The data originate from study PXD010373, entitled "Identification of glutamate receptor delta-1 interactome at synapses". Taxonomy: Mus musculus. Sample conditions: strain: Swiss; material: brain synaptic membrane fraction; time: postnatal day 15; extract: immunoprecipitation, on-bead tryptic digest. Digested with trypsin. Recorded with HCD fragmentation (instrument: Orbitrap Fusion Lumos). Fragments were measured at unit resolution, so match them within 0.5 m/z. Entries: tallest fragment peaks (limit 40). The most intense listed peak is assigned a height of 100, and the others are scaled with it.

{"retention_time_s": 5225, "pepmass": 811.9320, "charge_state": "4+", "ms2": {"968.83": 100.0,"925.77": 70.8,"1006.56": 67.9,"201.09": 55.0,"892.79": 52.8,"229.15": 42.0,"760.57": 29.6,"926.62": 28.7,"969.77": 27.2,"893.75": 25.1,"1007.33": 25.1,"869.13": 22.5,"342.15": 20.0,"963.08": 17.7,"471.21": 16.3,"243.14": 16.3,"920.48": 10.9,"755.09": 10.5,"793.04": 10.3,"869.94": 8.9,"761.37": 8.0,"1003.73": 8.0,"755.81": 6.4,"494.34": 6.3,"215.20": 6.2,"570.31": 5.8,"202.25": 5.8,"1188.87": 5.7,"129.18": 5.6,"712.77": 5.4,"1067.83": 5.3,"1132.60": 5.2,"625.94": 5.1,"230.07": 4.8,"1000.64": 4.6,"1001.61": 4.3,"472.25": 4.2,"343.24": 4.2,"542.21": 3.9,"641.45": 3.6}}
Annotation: 494.34 (y4+), 760.57 (y13++), 1003.73 (y18++), 1067.83 (y19++ +K), 755.09 (y20+++ +E), 1188.87 (y21++ +L), 793.04 (y21+++), 869.13 (y23+++ +DI), 892.79 (y24+++ +A), 925.77 (y25+++ +V), 968.83 (y26+++ +E), 1006.56 (y27+++ +L), 229.15 (b2+ +DL), 342.15 (b3+ +L), 471.21 (b4+ +E), 570.31 (b5+ +V), 641.45 (b6+ +A), 129.18 (y1-H2O+), 243.14 (y2-NH3+), 201.09 (a2+), 472.25 (b4+ isotope)
Proposed peptides:
#1 DLLEVADILEKATQSVPKEEISNNNPHLK (probable)
Molecular formula: C141H234N38O49
Error: +0.1 ppm
Cleavages seen: 11 of 28
Protein: GrpE protein homolog 1, mitochondrial (Grpel1, Q99LP6)
Residues: 110-138
Species: Mus musculus
Observed mass: 3243.699 Da
Order not shown by the fragments: D1-L2, D7-I8, A12-V16, P17-N25, P26-K29